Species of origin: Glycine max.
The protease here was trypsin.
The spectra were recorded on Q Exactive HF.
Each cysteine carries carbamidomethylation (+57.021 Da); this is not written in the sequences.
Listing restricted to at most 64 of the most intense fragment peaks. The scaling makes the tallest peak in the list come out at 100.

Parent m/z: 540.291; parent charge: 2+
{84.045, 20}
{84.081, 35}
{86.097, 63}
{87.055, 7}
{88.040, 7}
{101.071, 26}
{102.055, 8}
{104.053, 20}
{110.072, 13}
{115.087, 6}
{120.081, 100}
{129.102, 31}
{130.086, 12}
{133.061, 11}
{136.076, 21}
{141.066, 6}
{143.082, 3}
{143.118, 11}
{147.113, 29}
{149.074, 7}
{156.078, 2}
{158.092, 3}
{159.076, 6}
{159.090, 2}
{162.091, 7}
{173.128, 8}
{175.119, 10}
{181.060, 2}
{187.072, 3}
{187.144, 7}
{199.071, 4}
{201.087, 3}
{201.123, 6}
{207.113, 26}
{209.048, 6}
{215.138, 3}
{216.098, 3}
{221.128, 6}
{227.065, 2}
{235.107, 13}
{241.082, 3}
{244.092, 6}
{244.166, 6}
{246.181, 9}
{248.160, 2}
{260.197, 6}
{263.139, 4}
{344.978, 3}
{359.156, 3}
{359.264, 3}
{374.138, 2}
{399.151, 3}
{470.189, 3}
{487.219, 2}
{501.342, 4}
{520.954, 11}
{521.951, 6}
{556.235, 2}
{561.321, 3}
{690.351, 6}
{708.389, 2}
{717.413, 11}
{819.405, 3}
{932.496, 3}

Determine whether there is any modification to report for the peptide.
No, there is none to report.

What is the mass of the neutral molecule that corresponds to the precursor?
M = (m/z − 1.00728) × 2 = 1078.567 Da.

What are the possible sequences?
FSQSEAALVK
Confidence: very high

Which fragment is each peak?
147.11 y1; 246.18 y2; 359.26 y3; 501.34 y5; 717.41 y7; 932.50 y9; 235.11 b2; 129.10 y1-H2O; 130.09 y1-NH3; 207.11 a2; 115.09 AA-CO internal; 143.08 AA internal; 201.09 EA internal; 216.10 SQ internal; 359.16 SEAA internal; 84.05 imm. E-H2O; 84.08 imm. K-NH3; 86.10 imm. L/I; 101.07 imm. Q; 102.06 imm. E; 120.08 imm. F

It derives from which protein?
Beta-glucosidase (LOC100789360, A0A0R4J610), residues 315 to 324.

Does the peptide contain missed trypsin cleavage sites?
Count: 0.

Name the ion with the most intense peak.
You are looking at imm. F at m/z 120.081, which corresponds to the immonium ion of phenylalanine.